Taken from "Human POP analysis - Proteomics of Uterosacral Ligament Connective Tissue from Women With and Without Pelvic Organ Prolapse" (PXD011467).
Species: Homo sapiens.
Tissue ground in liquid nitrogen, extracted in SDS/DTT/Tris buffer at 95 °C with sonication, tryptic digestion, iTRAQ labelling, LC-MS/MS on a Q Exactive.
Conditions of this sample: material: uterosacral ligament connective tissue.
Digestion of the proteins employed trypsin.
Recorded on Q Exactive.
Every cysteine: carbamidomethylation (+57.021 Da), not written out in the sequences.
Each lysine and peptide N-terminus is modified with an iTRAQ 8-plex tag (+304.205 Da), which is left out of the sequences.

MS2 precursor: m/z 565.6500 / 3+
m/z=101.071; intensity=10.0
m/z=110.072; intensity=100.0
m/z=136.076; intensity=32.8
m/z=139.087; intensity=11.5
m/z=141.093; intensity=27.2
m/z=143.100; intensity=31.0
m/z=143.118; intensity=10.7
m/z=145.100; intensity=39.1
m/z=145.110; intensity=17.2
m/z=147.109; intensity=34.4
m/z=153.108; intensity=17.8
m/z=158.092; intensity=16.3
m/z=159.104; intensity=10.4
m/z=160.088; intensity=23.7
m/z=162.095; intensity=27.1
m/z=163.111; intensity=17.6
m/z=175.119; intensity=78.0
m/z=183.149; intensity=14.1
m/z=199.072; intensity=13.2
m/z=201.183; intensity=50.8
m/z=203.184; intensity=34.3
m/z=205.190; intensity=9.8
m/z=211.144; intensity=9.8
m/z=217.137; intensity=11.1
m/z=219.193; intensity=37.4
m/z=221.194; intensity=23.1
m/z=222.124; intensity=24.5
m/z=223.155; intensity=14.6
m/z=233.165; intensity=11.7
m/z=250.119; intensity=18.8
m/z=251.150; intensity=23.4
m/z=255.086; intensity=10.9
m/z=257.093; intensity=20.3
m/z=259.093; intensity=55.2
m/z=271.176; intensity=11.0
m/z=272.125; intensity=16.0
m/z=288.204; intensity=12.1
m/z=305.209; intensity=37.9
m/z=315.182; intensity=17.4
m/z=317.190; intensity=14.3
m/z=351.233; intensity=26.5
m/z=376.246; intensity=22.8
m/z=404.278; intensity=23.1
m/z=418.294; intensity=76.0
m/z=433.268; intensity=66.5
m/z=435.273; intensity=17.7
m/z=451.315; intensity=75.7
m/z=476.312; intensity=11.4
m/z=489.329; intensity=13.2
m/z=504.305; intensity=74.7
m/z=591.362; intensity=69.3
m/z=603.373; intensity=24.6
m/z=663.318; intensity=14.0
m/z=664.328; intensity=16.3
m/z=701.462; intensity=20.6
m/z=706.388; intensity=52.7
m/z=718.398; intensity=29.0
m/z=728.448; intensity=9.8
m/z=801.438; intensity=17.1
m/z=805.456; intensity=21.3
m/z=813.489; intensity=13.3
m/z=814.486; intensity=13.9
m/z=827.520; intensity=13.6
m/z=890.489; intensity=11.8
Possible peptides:
- QAVDTAVDGVFIR (near certain)
PTMs: only the fixed ones
Calculated mass: 1693.9306 Da
Mass error: -1.4 ppm
Cleavages seen: 10 of 12
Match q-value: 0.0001
Taxon: Homo sapiens
Annotated peaks:
m/z=101.071; intensity=10.0; annotation=immonium Q
m/z=110.072; intensity=100.0; annotation=n/a
m/z=136.076; intensity=32.8; annotation=n/a
m/z=139.087; intensity=11.5; annotation=n/a
m/z=141.093; intensity=27.2; annotation=n/a
m/z=143.100; intensity=31.0; annotation=n/a
m/z=143.118; intensity=10.7; annotation=n/a
m/z=145.100; intensity=39.1; annotation=n/a
m/z=145.110; intensity=17.2; annotation=n/a
m/z=147.109; intensity=34.4; annotation=n/a
m/z=153.108; intensity=17.8; annotation=n/a
m/z=158.092; intensity=16.3; annotation=y1-NH3
m/z=159.104; intensity=10.4; annotation=n/a
m/z=160.088; intensity=23.7; annotation=n/a
m/z=162.095; intensity=27.1; annotation=n/a
m/z=163.111; intensity=17.6; annotation=n/a
m/z=175.119; intensity=78.0; annotation=y1
m/z=183.149; intensity=14.1; annotation=n/a
m/z=199.072; intensity=13.2; annotation=n/a
m/z=201.183; intensity=50.8; annotation=n/a
m/z=203.184; intensity=34.3; annotation=n/a
m/z=205.190; intensity=9.8; annotation=n/a
m/z=211.144; intensity=9.8; annotation=n/a
m/z=217.137; intensity=11.1; annotation=n/a
m/z=219.193; intensity=37.4; annotation=n/a
m/z=221.194; intensity=23.1; annotation=n/a
m/z=222.124; intensity=24.5; annotation=n/a
m/z=223.155; intensity=14.6; annotation=n/a
m/z=233.165; intensity=11.7; annotation=n/a
m/z=250.119; intensity=18.8; annotation=n/a
m/z=251.150; intensity=23.4; annotation=n/a
m/z=255.086; intensity=10.9; annotation=n/a
m/z=257.093; intensity=20.3; annotation=n/a
m/z=259.093; intensity=55.2; annotation=n/a
m/z=271.176; intensity=11.0; annotation=y2-NH3
m/z=272.125; intensity=16.0; annotation=int(VDG)
m/z=288.204; intensity=12.1; annotation=y2
m/z=305.209; intensity=37.9; annotation=n/a
m/z=315.182; intensity=17.4; annotation=n/a
m/z=317.190; intensity=14.3; annotation=n/a
m/z=351.233; intensity=26.5; annotation=n/a
m/z=376.246; intensity=22.8; annotation=n/a
m/z=404.278; intensity=23.1; annotation=n/a
m/z=418.294; intensity=76.0; annotation=n/a
m/z=433.268; intensity=66.5; annotation=b1
m/z=435.273; intensity=17.7; annotation=y3
m/z=451.315; intensity=75.7; annotation=n/a
m/z=476.312; intensity=11.4; annotation=a2
m/z=489.329; intensity=13.2; annotation=n/a
m/z=504.305; intensity=74.7; annotation=b2
m/z=591.362; intensity=69.3; annotation=y5
m/z=603.373; intensity=24.6; annotation=b3
m/z=663.318; intensity=14.0; annotation=n/a
m/z=664.328; intensity=16.3; annotation=n/a
m/z=701.462; intensity=20.6; annotation=n/a
m/z=706.388; intensity=52.7; annotation=y6
m/z=718.398; intensity=29.0; annotation=b4
m/z=728.448; intensity=9.8; annotation=n/a
m/z=801.438; intensity=17.1; annotation=b5-H2O
m/z=805.456; intensity=21.3; annotation=y7
m/z=813.489; intensity=13.3; annotation=n/a
m/z=814.486; intensity=13.9; annotation=n/a
m/z=827.520; intensity=13.6; annotation=n/a
m/z=890.489; intensity=11.8; annotation=b6